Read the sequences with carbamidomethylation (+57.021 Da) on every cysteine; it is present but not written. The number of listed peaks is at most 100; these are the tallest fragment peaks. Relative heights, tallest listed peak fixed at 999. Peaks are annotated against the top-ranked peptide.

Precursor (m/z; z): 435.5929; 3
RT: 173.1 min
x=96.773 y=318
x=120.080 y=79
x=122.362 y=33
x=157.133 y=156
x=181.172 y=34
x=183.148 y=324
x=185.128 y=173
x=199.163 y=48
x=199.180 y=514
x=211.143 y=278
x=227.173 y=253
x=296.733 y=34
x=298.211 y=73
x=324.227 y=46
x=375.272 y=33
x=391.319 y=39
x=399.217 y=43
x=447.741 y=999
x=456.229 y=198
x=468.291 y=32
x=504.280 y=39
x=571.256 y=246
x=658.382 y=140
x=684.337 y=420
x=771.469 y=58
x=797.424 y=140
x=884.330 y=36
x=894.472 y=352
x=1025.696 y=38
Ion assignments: y4 at 456.23; y5 +D at 571.26; y6 +L at 684.34; y7 +L at 797.42; y7 2+ at 399.22; y8 +P at 894.47; y8 2+ at 447.74; y9 2+ +L at 504.28; b2 +II at 227.17; b3 +A at 298.21; a2 at 199.18; internal IA-CO at 157.13; internal LP-CO at 183.15; internal IA at 185.13; internal LP at 211.14; internal LPL at 324.23
Ranked matches:
* IIALPLLDSHGR 0.99
Theoretical neutral mass: 1303.7612 Da | Cleavages seen: 7 of 11

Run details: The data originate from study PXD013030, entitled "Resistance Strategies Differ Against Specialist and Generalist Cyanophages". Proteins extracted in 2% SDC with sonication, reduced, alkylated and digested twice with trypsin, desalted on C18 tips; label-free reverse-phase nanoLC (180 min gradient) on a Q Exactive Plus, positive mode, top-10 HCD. Recorded for this sample: organism: Synechococcus; treatment: cyanophage infection. Peptides were generated by digestion with trypsin. Fragmented using HCD.